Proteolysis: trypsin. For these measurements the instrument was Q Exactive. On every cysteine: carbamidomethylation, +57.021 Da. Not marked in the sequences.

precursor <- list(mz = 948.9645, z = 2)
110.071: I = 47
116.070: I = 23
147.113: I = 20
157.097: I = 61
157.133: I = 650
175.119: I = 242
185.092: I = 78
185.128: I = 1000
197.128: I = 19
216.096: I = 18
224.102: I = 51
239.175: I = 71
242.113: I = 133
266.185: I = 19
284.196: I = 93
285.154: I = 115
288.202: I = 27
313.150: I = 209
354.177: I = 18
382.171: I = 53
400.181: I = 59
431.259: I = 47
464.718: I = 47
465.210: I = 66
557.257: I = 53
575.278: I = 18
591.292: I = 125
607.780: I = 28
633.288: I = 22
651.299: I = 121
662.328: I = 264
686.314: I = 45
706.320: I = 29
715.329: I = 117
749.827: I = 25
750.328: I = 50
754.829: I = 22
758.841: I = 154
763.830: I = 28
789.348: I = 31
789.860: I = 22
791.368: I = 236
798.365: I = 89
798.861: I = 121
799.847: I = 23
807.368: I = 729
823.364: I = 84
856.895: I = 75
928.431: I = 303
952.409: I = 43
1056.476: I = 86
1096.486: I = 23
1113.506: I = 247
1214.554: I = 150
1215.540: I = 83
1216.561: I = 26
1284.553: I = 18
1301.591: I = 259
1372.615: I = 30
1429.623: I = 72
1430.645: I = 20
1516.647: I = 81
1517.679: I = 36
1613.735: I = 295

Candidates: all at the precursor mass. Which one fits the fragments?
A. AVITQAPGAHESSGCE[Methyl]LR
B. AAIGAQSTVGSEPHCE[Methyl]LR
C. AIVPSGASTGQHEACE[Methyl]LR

C

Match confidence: probable
Marked peaks:
- imm. H, 110.071
- internal PS-CO, 157.097
- a2, 157.133
- y1, 175.119
- internal PS, 185.092
- b2, 185.128
- internal VP, 197.128
- internal SGA, 216.096
- internal PSG-H2O, 224.102
- internal PSG, 242.113
- b3-H2O, 266.185
- b3, 284.196
- y2, 288.202
- internal PSGA, 313.150
- internal PSGAS, 400.181
- y3, 431.259
- y9^2, 557.257
- y4, 591.292
- y10^2, 607.780
- y11^2, 651.299
- y5, 662.328
- y13-H2O^2, 706.320
- y13^2, 715.329
- y14-H2O^2, 749.827
- y14-NH3^2, 750.328
- y14^2, 758.841
- y6, 791.368
- y15-H2O^2, 798.365
- y15-NH3^2, 798.861
- y15^2, 807.368
- y16^2, 856.895
- y7, 928.431
- y8, 1056.476
- y9-NH3, 1096.486
- y9, 1113.506
- y10, 1214.554
- y11-NH3, 1284.553
- y11, 1301.591
- y12, 1372.615
- y15, 1613.735